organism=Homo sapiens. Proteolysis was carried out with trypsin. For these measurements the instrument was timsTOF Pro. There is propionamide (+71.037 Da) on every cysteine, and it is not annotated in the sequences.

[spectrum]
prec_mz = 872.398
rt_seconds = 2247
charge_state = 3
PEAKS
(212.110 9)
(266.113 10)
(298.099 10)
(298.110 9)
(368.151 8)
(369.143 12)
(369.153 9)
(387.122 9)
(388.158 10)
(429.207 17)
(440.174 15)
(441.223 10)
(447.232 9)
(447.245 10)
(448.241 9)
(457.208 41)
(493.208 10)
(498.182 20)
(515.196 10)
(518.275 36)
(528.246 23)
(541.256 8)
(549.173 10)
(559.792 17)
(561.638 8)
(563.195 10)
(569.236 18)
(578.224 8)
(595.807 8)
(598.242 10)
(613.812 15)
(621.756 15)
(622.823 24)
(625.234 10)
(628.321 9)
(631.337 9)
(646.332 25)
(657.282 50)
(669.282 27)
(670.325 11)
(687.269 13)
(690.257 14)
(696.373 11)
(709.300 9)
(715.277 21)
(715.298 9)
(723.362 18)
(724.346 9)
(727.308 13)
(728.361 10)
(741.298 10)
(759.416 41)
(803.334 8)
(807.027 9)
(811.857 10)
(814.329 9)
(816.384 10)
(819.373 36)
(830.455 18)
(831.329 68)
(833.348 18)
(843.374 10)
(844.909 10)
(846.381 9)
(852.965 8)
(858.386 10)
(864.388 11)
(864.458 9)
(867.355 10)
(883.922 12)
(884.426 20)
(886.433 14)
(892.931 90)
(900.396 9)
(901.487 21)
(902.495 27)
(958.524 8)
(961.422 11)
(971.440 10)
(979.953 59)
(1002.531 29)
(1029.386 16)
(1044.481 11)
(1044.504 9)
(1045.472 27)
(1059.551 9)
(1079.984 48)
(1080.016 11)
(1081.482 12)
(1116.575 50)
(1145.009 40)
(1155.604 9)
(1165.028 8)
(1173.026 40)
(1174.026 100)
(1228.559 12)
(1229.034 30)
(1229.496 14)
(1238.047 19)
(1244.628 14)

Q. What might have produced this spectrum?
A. AAQGEAECPGGEAEQGGTAAIQAHYK
Est. probability: 0.99

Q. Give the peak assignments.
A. 447.232 -> y3 | 518.275 -> y4 | 646.332 -> y5 | 759.416 -> y6 | 830.455 -> y7 | 901.487 -> y8 | 1002.531 -> y9 | 1059.551 -> y10 | 1116.575 -> y11 | 1244.628 -> y12 | 622.823 -> y12 2+ | 892.931 -> y18 2+ | 979.953 -> y19 2+ | 1044.481 -> y20 2+ | 1079.984 -> y21 2+ | 1173.026 -> y23 2+ | 457.208 -> b5 | 528.246 -> b6 | 657.282 -> b7 | 831.329 -> b8 | 613.812 -> y12-H2O 2+ | 883.922 -> y18-H2O 2+ | 884.426 -> y18-NH3 2+ | 971.440 -> y19-NH3 2+ | 1228.559 -> y24-NH3 2+ | 440.174 -> b5-NH3 | 1145.009 -> b24-NH3 2+ | 429.207 -> a5 | 803.334 -> a8

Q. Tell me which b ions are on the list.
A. b5, b6, b7 and b8.

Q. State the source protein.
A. Transcription factor SOX-10 (SOX10, P56693), residues 183 to 208.